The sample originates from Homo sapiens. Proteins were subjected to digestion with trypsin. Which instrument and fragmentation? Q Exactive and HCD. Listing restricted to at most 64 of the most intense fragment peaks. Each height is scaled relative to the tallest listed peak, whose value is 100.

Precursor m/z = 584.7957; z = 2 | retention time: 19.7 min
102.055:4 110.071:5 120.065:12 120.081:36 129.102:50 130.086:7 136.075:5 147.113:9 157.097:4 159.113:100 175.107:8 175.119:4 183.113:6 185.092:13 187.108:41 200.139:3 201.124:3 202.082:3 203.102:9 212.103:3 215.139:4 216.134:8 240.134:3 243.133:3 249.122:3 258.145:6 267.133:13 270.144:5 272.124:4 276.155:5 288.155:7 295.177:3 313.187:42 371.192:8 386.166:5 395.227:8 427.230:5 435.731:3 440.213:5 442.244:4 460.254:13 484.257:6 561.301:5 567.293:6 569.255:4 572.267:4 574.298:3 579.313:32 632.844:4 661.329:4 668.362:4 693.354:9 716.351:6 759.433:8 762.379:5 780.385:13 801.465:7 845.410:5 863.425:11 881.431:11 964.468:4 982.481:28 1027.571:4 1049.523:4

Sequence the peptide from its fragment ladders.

Taking the precursor at m/z 584.7957 with its charge of 2+, we get a neutral mass of 1167.577 Da.

From the C-terminus, the y series, with water plus one proton (19.018) as its origin:
y1 120.065: +101.047 = T
y2 267.133: +147.068 = F
y3 395.227: +128.094 = K
y5 579.313: +184.086 = tentatively P + S, order unknown
y6 693.354: +114.041 = N
y7 780.385: +87.031 = S
y8 881.431: +101.046 = T
y9 982.481: +101.050 = T
Mass difference, last y ion to MH+: 186.10 = tentatively S + V, order unknown

b ladder, read from the N-terminal end, beginning with a proton (1.007):
b2 187.108: +186.101 = tentatively S + V, order unknown
b3 288.155: +101.047 = T
b? 1049.523: +761.368 = a gap (residues unknown)
Gap from the last b ion to MH+ - H2O: 101.05 = T

Sequence with mass gaps: [186.101 Da]TTSN[184.086 Da]KFT.

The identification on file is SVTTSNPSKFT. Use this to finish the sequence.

The gap of 186.101 is SV, calculated 186.100.
The gap of 184.086 is PS, calculated 184.085.
Peptide mass: 1167.577 Da (calculated).

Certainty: firm
Peak identities:
* 120.065 = y1
* 267.133 = y2
* 395.227 = y3
* 579.313 = y5
* 693.354 = y6
* 780.385 = y7
* 881.431 = y8
* 982.481 = y9
* 187.108 = b2
* 288.155 = b3
* 1049.523 = b10
* 102.055 = y1-H2O
* 249.122 = y2-H2O
* 561.301 = y5-H2O
* 762.379 = y7-H2O
* 863.425 = y8-H2O
* 964.468 = y9-H2O
* 270.144 = b3-H2O
* 371.192 = b4-H2O
* 572.267 = b6-H2O
* 159.113 = a2
* 157.097 = int PS-CO
* 175.107 = int TT-CO
* 183.113 = int VT-H2O
* 185.092 = int PS
* 201.124 = int VT
* 202.082 = int SN
* 203.102 = int TT
* 212.103 = int NP
* 216.134 = int SK
* 295.177 = int PSK-H2O
* 313.187 = int PSK
* 386.166 = int SNPS
* 427.230 = int NPSK
* 460.254 = int PSKF
* 120.081 = imm. F